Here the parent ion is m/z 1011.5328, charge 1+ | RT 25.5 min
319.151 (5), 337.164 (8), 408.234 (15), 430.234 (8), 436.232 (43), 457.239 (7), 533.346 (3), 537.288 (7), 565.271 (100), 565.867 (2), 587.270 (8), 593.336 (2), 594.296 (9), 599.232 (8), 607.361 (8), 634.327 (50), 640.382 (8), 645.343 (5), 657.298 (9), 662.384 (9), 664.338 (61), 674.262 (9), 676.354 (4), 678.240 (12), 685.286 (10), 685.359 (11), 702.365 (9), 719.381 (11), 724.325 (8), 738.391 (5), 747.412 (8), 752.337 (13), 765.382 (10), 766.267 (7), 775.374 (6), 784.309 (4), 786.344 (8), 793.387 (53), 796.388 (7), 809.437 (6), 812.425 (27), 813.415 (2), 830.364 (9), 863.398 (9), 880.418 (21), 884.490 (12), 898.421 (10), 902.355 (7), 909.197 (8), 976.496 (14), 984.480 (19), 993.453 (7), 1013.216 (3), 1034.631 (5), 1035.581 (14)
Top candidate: AQHVEVESI
How sure: very strong
Other contenders: n/a
Elemental formula: C43H70N12O16
Theoretical neutral mass: 1010.5033 Da
Mass error: +22.0 ppm
Share of listed intensity explained: 49%
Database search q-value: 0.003
Source protein: WW domain-binding protein 11 (WBP11, Q9Y2W2)
Annotation: {"337.164": "b3", "408.234": "a4", "436.232": "b4", "537.288": "a5", "565.271": "b5", "664.338": "b6", "765.382": "a7", "775.374": "b7-H2O", "793.387": "b7", "812.425": "y7", "813.415": "y7 M+1", "863.398": "b8-NH3", "880.418": "b8"}

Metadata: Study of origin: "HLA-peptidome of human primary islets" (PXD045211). The specimen is from Homo sapiens. Islets lysed by bead beating in IGEPAL buffer; HLA-I complexes immunoprecipitated with W6/32 beads, peptides acid-eluted, 5 kDa filtered, C18 cleaned; nanoElute Aurora C18 60 min gradient on timsTOF SCP, DDA-PASEF. Note that the peptides were measured with no protease digestion. What were the spectra measured on? timsTOF SCP.